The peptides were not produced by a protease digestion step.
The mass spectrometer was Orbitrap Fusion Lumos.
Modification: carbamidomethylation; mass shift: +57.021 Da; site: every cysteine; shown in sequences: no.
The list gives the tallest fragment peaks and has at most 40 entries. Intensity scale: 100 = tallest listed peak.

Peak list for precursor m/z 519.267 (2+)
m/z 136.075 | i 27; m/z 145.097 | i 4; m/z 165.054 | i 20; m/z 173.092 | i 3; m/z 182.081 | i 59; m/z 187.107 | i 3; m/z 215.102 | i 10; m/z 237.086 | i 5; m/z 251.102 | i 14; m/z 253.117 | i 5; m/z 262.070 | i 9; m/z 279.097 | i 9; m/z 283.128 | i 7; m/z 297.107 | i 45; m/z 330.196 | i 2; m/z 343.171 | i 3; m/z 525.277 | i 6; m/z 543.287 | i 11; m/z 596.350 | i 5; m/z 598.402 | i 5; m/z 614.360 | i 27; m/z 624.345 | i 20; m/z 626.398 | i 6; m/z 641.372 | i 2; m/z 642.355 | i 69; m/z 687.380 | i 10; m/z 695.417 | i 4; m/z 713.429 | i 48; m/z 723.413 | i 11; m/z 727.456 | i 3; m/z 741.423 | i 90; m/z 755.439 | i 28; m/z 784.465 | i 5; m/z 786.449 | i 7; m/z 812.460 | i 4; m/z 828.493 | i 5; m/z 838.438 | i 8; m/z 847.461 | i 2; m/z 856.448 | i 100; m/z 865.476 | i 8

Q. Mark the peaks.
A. {"y1": 182.081, "y2": 297.107, "b3": 343.171, "b5": 543.287, "b6": 642.355, "b7": 741.423, "b8": 856.448, "y2-H2O": 279.097, "b5-H2O": 525.277, "b6-H2O": 624.345, "b7-H2O": 723.413, "b8-H2O": 838.438, "a6": 614.360, "a7": 713.429, "internal SV": 187.107, "internal VD": 215.102, "Y immonium": 136.075}

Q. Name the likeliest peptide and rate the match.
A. EGRISVVDY (confident)

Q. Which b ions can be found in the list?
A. b3, b5, b6, b7 and b8.

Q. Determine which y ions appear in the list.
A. y1 and y2.

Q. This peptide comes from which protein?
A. Protein phosphatase 1 regulatory subunit 15B (PPP1R15B, Q5SWA1, Homo sapiens), residues 398 to 406.